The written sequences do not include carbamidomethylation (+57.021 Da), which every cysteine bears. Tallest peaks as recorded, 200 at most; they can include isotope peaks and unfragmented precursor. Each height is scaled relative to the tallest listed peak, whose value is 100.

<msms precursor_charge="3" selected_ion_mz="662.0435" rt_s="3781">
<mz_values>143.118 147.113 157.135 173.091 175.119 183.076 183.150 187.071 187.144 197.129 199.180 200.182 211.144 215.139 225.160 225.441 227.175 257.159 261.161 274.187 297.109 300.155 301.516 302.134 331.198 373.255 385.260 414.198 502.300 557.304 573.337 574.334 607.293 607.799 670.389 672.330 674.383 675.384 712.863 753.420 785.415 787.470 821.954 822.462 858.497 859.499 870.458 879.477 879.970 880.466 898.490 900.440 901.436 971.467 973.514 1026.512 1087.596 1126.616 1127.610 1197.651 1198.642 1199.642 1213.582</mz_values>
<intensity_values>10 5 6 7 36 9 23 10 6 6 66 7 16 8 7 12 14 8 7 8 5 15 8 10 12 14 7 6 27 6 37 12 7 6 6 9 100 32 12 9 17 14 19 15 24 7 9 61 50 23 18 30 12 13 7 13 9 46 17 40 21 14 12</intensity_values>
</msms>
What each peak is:
y1 +R 175.119
y2 +V 274.187
y3 +V 373.255
y4 +E 502.300
y5 +A 573.337
y6 +T 674.383
y7 +I 787.470
y8 +A 858.497
y9 +D 973.514
y15++ 821.954
y16++ +D 879.477
b2 +LI 227.175
b6 670.389
b8 +LD 898.490
b10 +LD 1126.616
b11 +A 1197.651
y2-NH3 257.159
y16-H2O++ 870.458
a2 199.180
TA internal 173.091
DA internal 187.071
IT-CO internal 187.144
IT-H2O internal 197.129
IT internal 215.139
LDA internal 300.155
TAE internal 302.134
a2 iso1 200.182
y6 iso1 675.384
y15++ iso1 822.462
y8 iso1 859.499
b10 iso1 1127.610
Leading candidate: LIDTARLDLDAITAEVVR, high
Modified residues: none
Chemical formula: C86H150N24O29
Precursor mass error: +4.3 ppm
Intensity explained: 63%
Cleavages seen: 13 of 17
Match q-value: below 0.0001
Stretches of unproven order: T4-R6, L7-D8

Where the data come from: Derived from Streptomyces peucetius subsp. caesius. Digestion enzyme: trypsin. For these measurements the instrument was Q Exactive HF and fragmentation was done by HCD.